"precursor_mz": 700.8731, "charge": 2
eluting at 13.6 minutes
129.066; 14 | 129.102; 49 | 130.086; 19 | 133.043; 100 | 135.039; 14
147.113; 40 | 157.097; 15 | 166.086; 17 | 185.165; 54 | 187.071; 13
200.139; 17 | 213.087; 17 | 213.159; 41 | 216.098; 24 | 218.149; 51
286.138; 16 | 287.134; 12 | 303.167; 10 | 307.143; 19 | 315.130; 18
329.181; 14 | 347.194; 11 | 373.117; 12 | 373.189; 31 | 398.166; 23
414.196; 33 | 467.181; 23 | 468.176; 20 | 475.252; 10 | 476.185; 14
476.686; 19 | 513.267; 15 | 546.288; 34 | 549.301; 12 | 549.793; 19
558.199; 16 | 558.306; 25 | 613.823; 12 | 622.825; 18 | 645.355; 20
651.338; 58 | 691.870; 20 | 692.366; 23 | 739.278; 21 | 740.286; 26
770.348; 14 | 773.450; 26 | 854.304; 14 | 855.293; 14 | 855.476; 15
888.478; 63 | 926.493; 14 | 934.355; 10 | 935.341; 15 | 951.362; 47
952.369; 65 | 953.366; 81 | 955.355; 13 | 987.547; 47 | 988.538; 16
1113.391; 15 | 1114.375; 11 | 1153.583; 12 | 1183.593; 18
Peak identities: 147.113 [y1], 218.149 [y2], 347.194 [y3], 475.252 [y4], 546.288 [y5], 645.355 [y6], 773.450 [y7], 888.478 [y8], 987.547 [y9], 558.306 [y10++], 622.825 [y11++], 651.338 [y12++], 157.097 [b2], 286.138 [b3], 414.196 [b4], 513.267 [b5], 926.493 [b9], 1183.593 [b11], 130.086 [y1-NH3], 200.139 [y2-H2O], 329.181 [y3-H2O], 549.301 [y10-H2O++], 549.793 [y10-NH3++], 613.823 [y11-H2O++], 129.102 [a2], 691.870 [precursor-H2O++], 187.071 [int(GE)], 315.130 [int(GEQ)], 692.366 [precursor-H2O++ M+1]
Putative peptide: VGEQVDKVAQEAK
Match confidence: almost certain, 99%
Mods: none
Chemical formula: C59H101N17O22
Precursor error: +0.7 ppm
Order not fixed by the main ion series: none

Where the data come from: Protease for the digest: trypsin. How were the ions fragmented? By HCD.